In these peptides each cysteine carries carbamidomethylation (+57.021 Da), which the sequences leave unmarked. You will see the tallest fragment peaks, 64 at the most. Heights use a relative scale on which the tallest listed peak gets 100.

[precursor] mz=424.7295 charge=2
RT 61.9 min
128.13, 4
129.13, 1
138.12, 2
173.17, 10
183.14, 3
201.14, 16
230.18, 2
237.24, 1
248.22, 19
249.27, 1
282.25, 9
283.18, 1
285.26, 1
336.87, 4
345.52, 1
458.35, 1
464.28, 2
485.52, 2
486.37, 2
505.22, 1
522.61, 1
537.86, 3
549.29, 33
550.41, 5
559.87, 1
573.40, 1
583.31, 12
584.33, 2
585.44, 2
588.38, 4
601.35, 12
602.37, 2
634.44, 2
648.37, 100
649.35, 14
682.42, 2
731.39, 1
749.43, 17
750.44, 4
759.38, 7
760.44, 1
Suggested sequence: VTVWDTK
Confidence: 99%
Modifications: none
Chemical formula: C39H61N9O12
Error: +0.6 ppm
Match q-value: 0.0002
Protein match: Aminopeptidase (B9G79_06505, A0A1Z3N6X9)
Neutral mass: 847.444 Da
Peaks accounted for:
648.37 y5
549.29 y4
248.22 y2
749.43 y6
201.14 b2
649.35 y5 isotope
601.35 b5
583.31 b5-H2O
173.17 a2
282.25 b3-H2O
550.41 y4 isotope
750.44 y6 isotope
183.14 b2-H2O
602.37 b5 isotope

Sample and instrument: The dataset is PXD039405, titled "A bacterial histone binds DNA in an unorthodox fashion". Enzymatic digestion was performed using trypsin. These are CID spectra. Expect fragment mass errors of up to 0.5 m/z.